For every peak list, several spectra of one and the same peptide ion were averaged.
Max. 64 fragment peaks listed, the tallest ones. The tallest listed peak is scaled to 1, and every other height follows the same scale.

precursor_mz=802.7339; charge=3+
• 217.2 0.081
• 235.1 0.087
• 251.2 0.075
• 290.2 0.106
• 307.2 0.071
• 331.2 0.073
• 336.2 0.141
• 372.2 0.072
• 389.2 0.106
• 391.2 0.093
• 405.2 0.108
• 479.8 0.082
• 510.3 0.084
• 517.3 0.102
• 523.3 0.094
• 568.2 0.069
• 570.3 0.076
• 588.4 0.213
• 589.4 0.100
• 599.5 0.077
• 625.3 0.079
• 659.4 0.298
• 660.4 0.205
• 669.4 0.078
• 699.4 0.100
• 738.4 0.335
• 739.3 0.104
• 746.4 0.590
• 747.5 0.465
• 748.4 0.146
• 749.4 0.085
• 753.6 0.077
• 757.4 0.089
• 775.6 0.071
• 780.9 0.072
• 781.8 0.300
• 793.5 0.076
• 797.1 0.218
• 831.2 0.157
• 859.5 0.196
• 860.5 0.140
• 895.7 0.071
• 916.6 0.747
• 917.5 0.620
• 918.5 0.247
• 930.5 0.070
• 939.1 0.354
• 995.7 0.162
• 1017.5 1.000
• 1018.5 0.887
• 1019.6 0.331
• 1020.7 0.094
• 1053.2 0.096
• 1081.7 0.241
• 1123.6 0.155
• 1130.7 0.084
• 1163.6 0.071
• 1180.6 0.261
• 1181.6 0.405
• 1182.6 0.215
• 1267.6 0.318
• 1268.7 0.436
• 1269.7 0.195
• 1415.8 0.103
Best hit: YLLNQRGM(+15.99)FSYTGLSAAQVDR (confidence 99%)
Molecular formula: C105H164N30O33S
Calculated mass: 2405.1798 Da
Backbone bonds with an ion: 12 of 20
Taxon: Escherichia coli
What each peak is: 290.2 [y2], 389.2 [y3], 517.3 [y4], 588.4 [y5], 659.4 [y6], 746.4 [y7], 859.5 [y8], 916.6 [y9], 1017.5 [y10], 1180.6 [y11], 1267.6 [y12], 781.8 [y14++], 831.2 [b14++], 1163.6 [y11-NH3], 625.3 [y12-H2O++], 797.1 [precursor-H2O+++], 589.4 [y5 M+1]

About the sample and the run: This sample is of Escherichia coli origin. Fragmentation mode: HCD. Fragments were measured at unit resolution, so match them within 0.5 m/z.